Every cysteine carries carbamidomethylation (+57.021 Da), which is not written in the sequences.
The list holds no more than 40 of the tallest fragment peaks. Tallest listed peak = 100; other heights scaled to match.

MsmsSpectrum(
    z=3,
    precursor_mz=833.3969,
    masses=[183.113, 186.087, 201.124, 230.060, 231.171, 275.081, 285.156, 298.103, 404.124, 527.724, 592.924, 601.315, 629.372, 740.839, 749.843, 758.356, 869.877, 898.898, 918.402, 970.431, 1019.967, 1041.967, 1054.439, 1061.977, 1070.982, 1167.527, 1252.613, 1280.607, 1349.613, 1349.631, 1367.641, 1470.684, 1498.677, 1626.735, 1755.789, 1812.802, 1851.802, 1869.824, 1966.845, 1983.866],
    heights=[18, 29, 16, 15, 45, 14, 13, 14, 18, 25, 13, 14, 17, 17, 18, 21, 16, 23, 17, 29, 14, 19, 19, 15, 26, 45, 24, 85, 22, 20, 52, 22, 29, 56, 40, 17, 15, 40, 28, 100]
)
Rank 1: CNEEDHLRIISMQEGGNVGQVL - confident
Modifications: only the fixed ones; Theoretical neutral mass: 2497.1690 Da; Error: -0.0 ppm; Matched intensity: 79%; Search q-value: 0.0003; Taxon: Caenorhabditis elegans; Observed mass: 2497.169 Da
Peak annotations:
- internal IS-18, 183.113
- internal GQ, 186.087
- internal IS, 201.124
- y2, 231.171
- b2, 275.081
- internal VGQ, 285.156
- b3, 404.124
- b8^2, 527.724
- b12-18^2, 740.839
- b12^2, 749.843
- b14-17^2, 869.877
- b18^2, 1041.967
- b8, 1054.439
- b19-17^2, 1061.977
- b9, 1167.527
- a10, 1252.613
- b10, 1280.607
- b11-18, 1349.631
- b11, 1367.641
- a12, 1470.684
- b12, 1498.677
- b13, 1626.735
- b14, 1755.789
- b15, 1812.802
- b16-18, 1851.802
- b16, 1869.824
- b17-17, 1966.845
- b17, 1983.866

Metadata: The sample analysed here came from Caenorhabditis elegans. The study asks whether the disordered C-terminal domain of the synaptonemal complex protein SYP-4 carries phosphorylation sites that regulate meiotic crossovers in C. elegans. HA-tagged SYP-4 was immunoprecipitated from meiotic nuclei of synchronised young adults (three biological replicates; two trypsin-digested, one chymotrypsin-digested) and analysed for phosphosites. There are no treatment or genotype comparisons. Recorded for this sample: strain: syp-4::ha(ie29); gfp::cosa-1(meIs8); genotype: HA-tagged SYP-4, GFP-tagged COSA-1; material: meiotic nuclei from germline; time: young adult (48 hours after L1); medium: peptone-enriched nematode growth medium with E. coli OP50; treatment: bait: anti-HA antibody (SYP-4::HA); extract: anti-HA immunoprecipitation, in-gel digestion. Enzyme used for proteolysis: chymotrypsin.